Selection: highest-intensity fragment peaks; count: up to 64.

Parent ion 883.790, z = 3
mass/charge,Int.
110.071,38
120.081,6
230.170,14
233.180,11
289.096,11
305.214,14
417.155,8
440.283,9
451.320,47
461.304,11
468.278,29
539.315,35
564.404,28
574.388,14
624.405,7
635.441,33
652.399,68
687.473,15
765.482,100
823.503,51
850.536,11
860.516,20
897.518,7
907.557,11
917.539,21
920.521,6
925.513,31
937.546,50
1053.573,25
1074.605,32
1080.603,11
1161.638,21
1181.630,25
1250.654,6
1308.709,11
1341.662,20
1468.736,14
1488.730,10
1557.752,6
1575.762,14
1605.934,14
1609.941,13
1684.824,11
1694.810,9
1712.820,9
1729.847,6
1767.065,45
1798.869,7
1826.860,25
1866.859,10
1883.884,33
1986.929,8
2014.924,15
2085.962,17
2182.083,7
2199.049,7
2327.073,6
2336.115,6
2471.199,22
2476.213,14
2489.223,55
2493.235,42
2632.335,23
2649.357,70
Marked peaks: 451.32: y1 +K[+304.2071], 564.40: y2 +L, 635.44: y3 +A, 823.50: y5 +GM, 937.55: y6 +N, 1074.61: y7 +H, 1161.64: y8 +S, 1308.71: y9 +F, 1468.74: y10 +C[+57.0215], 2182.08: y16, 468.28: b1 +[+304.2071]-Y, 539.32: b2 +A, 652.40: b3 +L, 765.48: b4 +I, 925.51: b5 +C[+57.0215], 1053.57: b6 +Q, 1181.63: b7 +Q, 1341.66: b8 +C[+57.0215], 1488.73: b9 +F, 1575.76: b10 +S, 1712.82: b11 +H, 1826.86: b12 +N, 1883.88: b13 +G, 2014.92: b14 +M, 2085.96: b15 +A, 2199.05: b16 +L, 920.52: y6-NH3, 1557.75: b10-H2O, 1694.81: b11-H2O, 1866.86: b13-NH3, 440.28: a1, 624.41: a3, 897.52: a5, 1684.82: a11, 1798.87: a12, 1986.93: a14, 2649.36: parent, 289.10: internal-C[+57.0215]Q, 417.16: internal-C[+57.0215]QQ, 110.07: imm(H), 120.08: imm(F), 305.21: intact tag
Likeliest peptide: [+304.2071]-YALIC[+57.0215]QQC[+57.0215]FSHNGMALK[+304.2071]
Confidence in the match: near certain
Mods: a TMTpro tag on the N-terminus, carbamidomethylation on C5, carbamidomethylation on C8 and a TMTpro tag on K17
Calculated monoisotopic mass: 2648.3523 Da
Matched intensity: 72%
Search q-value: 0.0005
Precursor neutral mass: 2648.348 Da
Residues whose order the peaks leave open: none

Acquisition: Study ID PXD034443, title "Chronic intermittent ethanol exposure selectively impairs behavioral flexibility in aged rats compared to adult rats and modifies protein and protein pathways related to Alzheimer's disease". Sample origin: Rattus norvegicus. Recorded for this sample: material: hippocampus; time: aged (70 weeks old at start); tmt mix: ethanol gavage and water gavage rats; fraction: 5. The digest was prepared with trypsin. Instrument for these spectra: Q Exactive HF.